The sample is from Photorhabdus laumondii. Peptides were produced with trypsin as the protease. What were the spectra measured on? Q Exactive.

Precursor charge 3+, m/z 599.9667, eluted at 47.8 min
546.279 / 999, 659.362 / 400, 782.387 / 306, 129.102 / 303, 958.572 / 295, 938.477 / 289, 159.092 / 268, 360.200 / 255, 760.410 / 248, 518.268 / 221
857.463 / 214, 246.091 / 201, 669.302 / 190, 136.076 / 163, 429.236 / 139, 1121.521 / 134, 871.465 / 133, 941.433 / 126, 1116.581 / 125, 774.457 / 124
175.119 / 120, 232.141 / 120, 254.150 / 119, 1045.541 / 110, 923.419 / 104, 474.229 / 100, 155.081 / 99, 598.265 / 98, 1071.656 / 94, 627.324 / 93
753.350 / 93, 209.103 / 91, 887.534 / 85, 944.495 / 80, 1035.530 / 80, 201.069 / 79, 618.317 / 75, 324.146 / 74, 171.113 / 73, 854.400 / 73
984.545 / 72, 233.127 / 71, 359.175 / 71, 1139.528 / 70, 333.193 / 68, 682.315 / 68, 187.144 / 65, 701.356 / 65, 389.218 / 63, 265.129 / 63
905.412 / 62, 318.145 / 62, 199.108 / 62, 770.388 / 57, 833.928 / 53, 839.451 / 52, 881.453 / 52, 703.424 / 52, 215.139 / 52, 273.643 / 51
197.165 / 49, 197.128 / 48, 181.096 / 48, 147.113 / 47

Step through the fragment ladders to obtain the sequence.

Precursor: m/z 599.9667; charge: 3+; neutral mass: 1796.878 Da.

y ladder as read from the C-terminus, with water plus a proton (19.018) as the base:
y1 175.119: +156.101 = R
y2 232.141: +57.022 = G
y3 360.200: +128.059 = Q
y4 546.279: +186.079 = W
y5 659.362: +113.083 = L/I
y6 760.410: +101.048 = T
y7 857.463: +97.053 = P
y8 944.495: +87.032 = S
y9 1045.541: +101.046 = T
y10 1116.581: +71.040 = A
Difference between MH+ and the last y ion: 681.30 = an unread stretch

b series read N-terminus first; origin at a proton (1.007):
b2 246.091: +245.084 = tentatively M + N, order unknown
b3 359.175: +113.084 = L/I
b5 682.315: +323.140 = tentatively H + W, order unknown
b6 753.350: +71.035 = A
b7 854.400: +101.050 = T
b8 941.433: +87.033 = S
b10 1139.528: +198.095 = tentatively P + T, order unknown

Sequence with mass gaps: [gap 245.084]L[gap 323.140]ATSPTLWQGR. L stands for leucine or isoleucine, which have the same mass.

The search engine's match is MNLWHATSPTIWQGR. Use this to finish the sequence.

MN accounts for the 245.084 gap (calc. 245.083).
WH accounts for the 323.140 gap (calc. 323.138).
The whole peptide comes to 1796.878 Da, against 1796.878 measured.

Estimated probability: 0.99
Ion assignments: y1 (175.119); y2 (232.141); y3 (360.200); y4 (546.279); y4²⁺ (273.643); y5 (659.362); y6 (760.410); y7 (857.463); y7²⁺ (429.236); y8 (944.495); y9 (1045.541); y10 (1116.581); y11²⁺ (627.324); y13³⁺ (518.268); y14²⁺ (833.928); b2 (246.091); b3 (359.175); b5 (682.315); b6 (753.350); b7 (854.400); b8 (941.433); b10 (1139.528); y4-NH3²⁺ (265.129); y7-H2O (839.451); b8-H2O (923.419); b10-H2O (1121.521); int PT-CO (171.113); int PT-H2O (181.096); int TI-CO (187.144); int TI-H2O (197.128); int PT (199.108); int HA (209.103); int TI (215.139); int WH (324.146); imm. W (159.092)
Likely also present: YPGVLAYMER/2 at m/z 599.80, with b3 (318.145); y4 (598.265); y5 (669.302); y6 (782.387); y7 (881.453); y8 (938.477); y9 (1035.530)